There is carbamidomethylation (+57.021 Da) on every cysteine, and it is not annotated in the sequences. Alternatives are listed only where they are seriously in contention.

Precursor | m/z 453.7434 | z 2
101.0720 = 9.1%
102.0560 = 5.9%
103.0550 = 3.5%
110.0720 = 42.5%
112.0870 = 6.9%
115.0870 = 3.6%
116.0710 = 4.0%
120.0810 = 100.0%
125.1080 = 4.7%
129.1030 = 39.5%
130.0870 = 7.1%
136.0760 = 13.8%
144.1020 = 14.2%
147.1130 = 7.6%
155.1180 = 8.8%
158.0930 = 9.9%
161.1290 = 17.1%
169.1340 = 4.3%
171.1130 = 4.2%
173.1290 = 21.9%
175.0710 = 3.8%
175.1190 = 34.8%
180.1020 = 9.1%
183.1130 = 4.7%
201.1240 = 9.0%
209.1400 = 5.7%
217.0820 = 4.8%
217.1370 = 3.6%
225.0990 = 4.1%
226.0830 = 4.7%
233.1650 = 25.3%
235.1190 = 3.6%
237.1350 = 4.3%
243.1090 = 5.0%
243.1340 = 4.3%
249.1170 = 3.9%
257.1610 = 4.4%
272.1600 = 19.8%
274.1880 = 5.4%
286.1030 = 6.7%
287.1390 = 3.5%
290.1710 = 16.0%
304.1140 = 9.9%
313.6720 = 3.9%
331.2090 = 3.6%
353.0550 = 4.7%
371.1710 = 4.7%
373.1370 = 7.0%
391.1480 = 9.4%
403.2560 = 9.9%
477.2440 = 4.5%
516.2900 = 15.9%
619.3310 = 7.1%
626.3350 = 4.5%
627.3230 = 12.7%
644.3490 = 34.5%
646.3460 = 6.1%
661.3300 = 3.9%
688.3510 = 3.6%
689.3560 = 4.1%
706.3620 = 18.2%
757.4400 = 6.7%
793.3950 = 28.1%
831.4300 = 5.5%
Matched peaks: {"y1": 147.11, "y2": 290.17, "y3": 403.26, "y5": 619.33, "y6": 706.36, "y7": 793.40, "b2": 201.12, "y1-H2O": 129.10, "y1-NH3": 130.09, "y2-H2O": 272.16, "y6-H2O": 688.35, "b2-H2O": 183.11, "a2": 173.13, "internal-SSE-H2O": 286.10, "internal-SSE": 304.11, "internal-SSSE": 391.15, "imm(E)": 102.06}
Likeliest peptide: LSSSEIE[+14.0157]K
Match probability: 0.90
Mods: methylation on E7
Formula: C38H67N9O16
Monoisotopic mass: 905.4706 Da
Precursor mass error: +1.8 ppm
Backbone bonds with an ion: 6 of 7
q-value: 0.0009
Taxon: Neurospora crassa
Neutral mass: 905.472 Da
Stretches of unproven order: S4-E5

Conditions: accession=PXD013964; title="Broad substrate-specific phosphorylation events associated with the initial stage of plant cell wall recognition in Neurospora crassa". Sample source (organism): Neurospora crassa. Experimental condition: strain: FGSC 2489; genotype: wild type; medium: Vogel's salts, pre-grown on 2% sucrose; treatment: D-galacturonic acid + L-rhamnose; dose: 1 mM each; time: 2 minute. The sample was digested using trypsin. The data come from Q Exactive.